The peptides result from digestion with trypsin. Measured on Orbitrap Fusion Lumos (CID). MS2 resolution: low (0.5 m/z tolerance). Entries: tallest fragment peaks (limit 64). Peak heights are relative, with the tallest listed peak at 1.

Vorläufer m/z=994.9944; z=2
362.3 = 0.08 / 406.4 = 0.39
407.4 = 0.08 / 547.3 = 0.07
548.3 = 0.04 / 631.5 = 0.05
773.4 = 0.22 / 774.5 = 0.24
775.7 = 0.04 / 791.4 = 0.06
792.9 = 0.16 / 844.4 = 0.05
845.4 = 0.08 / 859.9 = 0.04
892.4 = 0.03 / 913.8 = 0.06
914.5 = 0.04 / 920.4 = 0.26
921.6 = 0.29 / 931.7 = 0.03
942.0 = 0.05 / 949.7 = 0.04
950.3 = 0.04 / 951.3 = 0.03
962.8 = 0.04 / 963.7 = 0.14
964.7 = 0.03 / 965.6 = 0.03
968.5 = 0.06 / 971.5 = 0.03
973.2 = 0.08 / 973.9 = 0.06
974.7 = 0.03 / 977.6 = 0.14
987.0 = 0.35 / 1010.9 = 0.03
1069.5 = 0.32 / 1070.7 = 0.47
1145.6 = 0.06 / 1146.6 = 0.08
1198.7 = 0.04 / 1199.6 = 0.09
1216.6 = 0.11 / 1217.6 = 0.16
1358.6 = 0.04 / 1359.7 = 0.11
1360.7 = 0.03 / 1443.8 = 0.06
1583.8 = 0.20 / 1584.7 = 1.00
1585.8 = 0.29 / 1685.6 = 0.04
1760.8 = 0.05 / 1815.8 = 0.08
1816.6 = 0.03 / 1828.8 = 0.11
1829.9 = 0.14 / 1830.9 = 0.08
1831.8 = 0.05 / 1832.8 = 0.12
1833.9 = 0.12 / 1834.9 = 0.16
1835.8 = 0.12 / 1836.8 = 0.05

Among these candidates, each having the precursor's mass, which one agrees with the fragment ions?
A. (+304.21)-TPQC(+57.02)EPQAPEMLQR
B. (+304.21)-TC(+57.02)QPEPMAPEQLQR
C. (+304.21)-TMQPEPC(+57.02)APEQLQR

A, i.e. (+304.21)-TPQC(+57.02)EPQAPEMLQR.

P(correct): 0.99
Interpreted peaks:
406.4: b1
407.4: b1 M+1
547.3: y4
548.3: y4 M+1
631.5: b3
773.4: y6 or b4-H2O
774.5: b4-NH3
791.4: b4
844.4: y7
892.4: a5
920.4: b5
987.0: precursor-NH3++
1069.5: y9
1145.6: b7
1199.6: b8-NH3
1216.6: b8
1358.6: y11
1583.8: y13